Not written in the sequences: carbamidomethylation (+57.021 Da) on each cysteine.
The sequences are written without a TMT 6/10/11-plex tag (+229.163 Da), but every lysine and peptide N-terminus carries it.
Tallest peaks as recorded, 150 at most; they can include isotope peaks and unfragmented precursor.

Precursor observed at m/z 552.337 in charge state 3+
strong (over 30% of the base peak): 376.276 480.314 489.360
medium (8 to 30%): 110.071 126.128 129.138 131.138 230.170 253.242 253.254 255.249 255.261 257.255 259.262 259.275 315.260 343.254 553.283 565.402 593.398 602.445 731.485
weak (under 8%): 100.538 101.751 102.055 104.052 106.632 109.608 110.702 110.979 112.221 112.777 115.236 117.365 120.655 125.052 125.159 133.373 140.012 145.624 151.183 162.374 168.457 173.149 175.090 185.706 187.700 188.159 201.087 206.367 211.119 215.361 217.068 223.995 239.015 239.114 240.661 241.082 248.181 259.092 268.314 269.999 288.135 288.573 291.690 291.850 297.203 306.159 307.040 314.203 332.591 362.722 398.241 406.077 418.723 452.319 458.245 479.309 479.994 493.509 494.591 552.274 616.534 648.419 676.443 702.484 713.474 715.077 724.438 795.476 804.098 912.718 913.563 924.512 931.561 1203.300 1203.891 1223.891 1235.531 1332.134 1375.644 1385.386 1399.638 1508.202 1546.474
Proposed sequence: LHLMAEELLK [99%]
Formula: C70[13C]8H133N15[15N]2O19S
Cleavages seen: 9 of 9
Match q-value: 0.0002
Order taken from the database: none
Peak identities:
* 102.055 = immonium E
* 104.052 = immonium M
* 110.071 = immonium H
* 126.128 = tag reporter
* 129.138 = tag reporter
* 131.138 = tag reporter
* 201.087 = internal AE
* 230.170 = tag ion
* 240.661 = b(2)++
* 241.082 = internal EE-H2O
* 259.092 = internal EE
* 297.203 = b(3)++
* 315.260 = a(1)
* 343.254 = b(1)
* 362.722 = b(4)++
* 376.276 = y(1)
* 398.241 = b(5)++
* 452.319 = a(2)
* 480.314 = b(2)
* 489.360 = y(2)
* 565.402 = a(3)
* 593.398 = b(3)
* 602.445 = y(3)
* 713.474 = y(4)-H2O
* 724.438 = b(4)
* 731.485 = y(4)
* 795.476 = b(5)
* 913.563 = y(6)-H2O
* 924.512 = b(6)
* 931.561 = y(6)

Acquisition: The sample was taken from Mytilus galloprovincialis. Protein digestion was performed with trypsin. The instrument was LTQ Orbitrap Elite.